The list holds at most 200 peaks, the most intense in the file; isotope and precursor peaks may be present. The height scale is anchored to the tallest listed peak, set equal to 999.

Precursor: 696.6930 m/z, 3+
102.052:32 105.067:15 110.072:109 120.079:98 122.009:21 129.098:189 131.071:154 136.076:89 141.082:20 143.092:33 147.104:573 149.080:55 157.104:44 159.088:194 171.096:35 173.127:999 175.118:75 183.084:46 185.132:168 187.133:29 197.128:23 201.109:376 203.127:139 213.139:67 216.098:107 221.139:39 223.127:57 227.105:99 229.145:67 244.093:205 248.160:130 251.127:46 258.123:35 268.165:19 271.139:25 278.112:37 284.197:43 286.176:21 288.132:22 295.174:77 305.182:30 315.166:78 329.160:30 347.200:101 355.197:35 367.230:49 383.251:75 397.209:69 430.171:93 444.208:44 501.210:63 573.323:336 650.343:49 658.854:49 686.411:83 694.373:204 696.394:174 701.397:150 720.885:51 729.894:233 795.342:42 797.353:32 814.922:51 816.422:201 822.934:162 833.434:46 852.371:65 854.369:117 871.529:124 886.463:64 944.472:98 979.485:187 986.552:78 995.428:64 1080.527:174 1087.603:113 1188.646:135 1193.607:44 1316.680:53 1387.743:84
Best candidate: SINEWAAQTTDGKLPEVTK
Posterior probability: 0.99
Also possible: none
Modified residues: none
Elemental formula: C91H146N24O32
Calculated mass: 2087.0535 Da
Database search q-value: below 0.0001
Protein: Serpin H1 (SERPINH1, P13731)
Precursor neutral mass: 2087.057 Da
Order not shown by the fragments: S1-I2, G12-K13, P15-V17, T18-K19
Peak assignments:
173.127 → a2
248.160 → y2
271.139 → internal AAQ
315.166 → b3
329.160 → internal WAA
430.171 → internal NEW
444.208 → b4
501.210 → internal NEWA
573.323 → y5
650.343 → y12-NH3++
658.854 → y12++
686.411 → y6
694.373 → y13++
720.885 → y14-H2O++
729.894 → y14++
822.934 → y15++
871.529 → y8
944.472 → y17++
986.552 → y9
1087.603 → y10
1188.646 → y11
1387.743 → y13

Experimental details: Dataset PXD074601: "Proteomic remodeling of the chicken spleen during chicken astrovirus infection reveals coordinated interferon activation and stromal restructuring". The sample was taken from Gallus gallus. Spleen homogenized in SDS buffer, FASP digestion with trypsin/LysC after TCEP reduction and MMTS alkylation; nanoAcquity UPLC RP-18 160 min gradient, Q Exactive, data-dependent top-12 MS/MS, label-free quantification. Sample details: strain: specific-pathogen-free White Leghorn; material: spleen; time: 4 days post-infection. Enzyme used for proteolysis: trypsin. The experiment used Q Exactive as its mass spectrometer.